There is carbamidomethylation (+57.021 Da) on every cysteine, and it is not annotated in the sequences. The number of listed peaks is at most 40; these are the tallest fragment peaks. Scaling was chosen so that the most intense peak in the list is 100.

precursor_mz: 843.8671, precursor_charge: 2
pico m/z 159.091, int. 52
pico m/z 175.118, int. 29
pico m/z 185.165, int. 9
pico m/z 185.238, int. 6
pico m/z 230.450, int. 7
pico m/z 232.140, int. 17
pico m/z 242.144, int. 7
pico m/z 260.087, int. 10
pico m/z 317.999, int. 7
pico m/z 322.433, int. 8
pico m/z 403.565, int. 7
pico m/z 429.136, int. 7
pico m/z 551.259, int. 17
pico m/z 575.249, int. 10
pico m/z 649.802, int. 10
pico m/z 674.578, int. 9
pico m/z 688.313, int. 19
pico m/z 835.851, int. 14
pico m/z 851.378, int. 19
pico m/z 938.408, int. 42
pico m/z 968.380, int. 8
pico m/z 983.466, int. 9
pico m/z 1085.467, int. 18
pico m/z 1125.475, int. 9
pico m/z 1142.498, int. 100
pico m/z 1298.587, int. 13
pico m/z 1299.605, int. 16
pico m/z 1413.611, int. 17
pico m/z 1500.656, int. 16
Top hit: WSDGVGFSYHNFDR (prob. 0.99)
Elemental formula: C77H99N21O23
Intensity explained: 72%
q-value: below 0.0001
Measured neutral mass: 1685.720 Da
Stretches of unproven order: G4-V5, N11-D13
Explained peaks: 159.091: imm(W); 175.118: y1+; 260.087: int. SDG; 551.259: y4+; 649.802: y11++; 688.313: y5+; 851.378: y6+; 938.408: y7+; 1085.467: y8+; 1125.475: y9-NH3+; 1142.498: y9+; 1298.587: y11+; 1413.611: y12+; 1500.656: y13+

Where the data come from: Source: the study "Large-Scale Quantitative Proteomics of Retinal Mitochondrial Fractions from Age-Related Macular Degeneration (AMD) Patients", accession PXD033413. Material from Homo sapiens was analysed. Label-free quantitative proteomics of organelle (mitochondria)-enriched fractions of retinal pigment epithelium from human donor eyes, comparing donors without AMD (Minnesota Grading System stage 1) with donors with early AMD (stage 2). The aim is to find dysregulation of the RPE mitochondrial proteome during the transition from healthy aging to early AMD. Sample details: material: retinal pigment epithelium, organelle-enriched fraction; clinical group: early AMD (Minnesota Grading System stage 2). Proteins were digested with trypsin. Which instrument? Orbitrap Fusion Lumos.